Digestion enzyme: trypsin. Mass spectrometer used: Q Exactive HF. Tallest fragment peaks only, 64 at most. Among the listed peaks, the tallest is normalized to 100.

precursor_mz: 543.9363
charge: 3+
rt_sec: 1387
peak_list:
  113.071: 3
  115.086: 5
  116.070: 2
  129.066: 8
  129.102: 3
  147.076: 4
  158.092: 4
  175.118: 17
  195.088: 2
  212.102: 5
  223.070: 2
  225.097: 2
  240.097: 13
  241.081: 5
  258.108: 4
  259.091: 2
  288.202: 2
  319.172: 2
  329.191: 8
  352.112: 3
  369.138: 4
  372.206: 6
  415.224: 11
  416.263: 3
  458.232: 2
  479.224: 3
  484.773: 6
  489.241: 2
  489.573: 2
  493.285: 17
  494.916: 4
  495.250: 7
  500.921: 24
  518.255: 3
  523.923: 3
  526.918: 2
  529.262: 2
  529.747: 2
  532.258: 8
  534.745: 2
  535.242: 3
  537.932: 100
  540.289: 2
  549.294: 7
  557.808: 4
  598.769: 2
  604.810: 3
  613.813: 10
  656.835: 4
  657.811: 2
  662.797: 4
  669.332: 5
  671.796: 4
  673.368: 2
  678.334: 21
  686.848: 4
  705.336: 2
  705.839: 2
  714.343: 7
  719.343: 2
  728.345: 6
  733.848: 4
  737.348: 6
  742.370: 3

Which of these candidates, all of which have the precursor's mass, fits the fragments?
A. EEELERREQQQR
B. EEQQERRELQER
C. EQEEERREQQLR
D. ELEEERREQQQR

The answer is EQEEERREQQLR, option C. Ion types: b and y; matched: 3 for A, 3 for B, 11 for C and 2 for D.

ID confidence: very high
Peak identities: 158.092 [y1-17], 175.118 [y1], 240.097 [b2-18], 241.081 [b2-17], 258.108 [b2], 259.091 [int EE], 288.202 [y2], 369.138 [b3-18], 415.224 [y9^3], 416.263 [y3], 458.232 [y10^3], 479.224 [b7^2], 484.773 [y7-17^2], 493.285 [y7^2], 500.921 [y11^3], 534.745 [b8-18^2], 537.932 [precursor-18^3], 549.294 [y8-17^2], 557.808 [y8^2], 598.769 [b9-18^2], 613.813 [y9-17^2], 662.797 [b10-18^2], 671.796 [b10^2], 673.368 [y5], 678.334 [y10-17^2], 686.848 [y10^2], 719.343 [b11-18^2], 728.345 [b11^2], 742.370 [y11-17^2]